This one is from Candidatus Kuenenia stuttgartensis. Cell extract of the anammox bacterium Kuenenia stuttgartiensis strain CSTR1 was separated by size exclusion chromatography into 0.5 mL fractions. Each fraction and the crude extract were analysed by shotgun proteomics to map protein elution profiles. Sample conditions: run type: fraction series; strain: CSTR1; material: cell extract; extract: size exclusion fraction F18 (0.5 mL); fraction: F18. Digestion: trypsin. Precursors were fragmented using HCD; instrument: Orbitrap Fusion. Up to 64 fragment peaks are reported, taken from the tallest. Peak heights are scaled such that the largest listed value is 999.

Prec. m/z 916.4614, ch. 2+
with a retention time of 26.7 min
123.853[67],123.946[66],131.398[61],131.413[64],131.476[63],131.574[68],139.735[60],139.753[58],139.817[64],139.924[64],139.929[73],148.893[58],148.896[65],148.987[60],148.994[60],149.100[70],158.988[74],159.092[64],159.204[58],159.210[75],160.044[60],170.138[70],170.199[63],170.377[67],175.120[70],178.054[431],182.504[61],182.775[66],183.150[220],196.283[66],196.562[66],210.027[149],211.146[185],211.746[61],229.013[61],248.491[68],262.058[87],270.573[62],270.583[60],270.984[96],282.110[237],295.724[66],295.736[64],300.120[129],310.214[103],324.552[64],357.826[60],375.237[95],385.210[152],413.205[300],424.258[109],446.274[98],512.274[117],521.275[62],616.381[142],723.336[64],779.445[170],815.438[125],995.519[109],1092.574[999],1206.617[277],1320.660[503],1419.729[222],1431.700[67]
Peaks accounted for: 175.120: y1; 375.237: y3; 446.274: y4; 616.381: y6; 779.445: y7; 995.519: y9; 1092.574: y10; 1206.617: y11; 1320.660: y12; 1419.729: y13; 815.438: y15^2; 300.120: b3; 413.205: b4; 512.274: b5; 282.110: b3-18; 723.336: b7-17; 385.210: a4; 183.150: int PI-28; 211.146: int PI; 310.214: int PIV; 424.258: int PIVN
Suggested sequence: DSPIVNNPSEYGLASIR (99%)
Mods: none
Molecular formula: C79H126N22O28
Calculated mass: 1830.9112 Da
Mass error: -1.6 ppm
Matched intensity: 58%
Protein match: Uncharacterized protein (miaB_2, Q1Q1C1)
Protein's organism: Kuenenia stuttgartiensis
Precursor neutral mass: 1830.908 Da
Order not fixed by the main ion series: D1-S2, S9-E10, G12-L13, S15-I16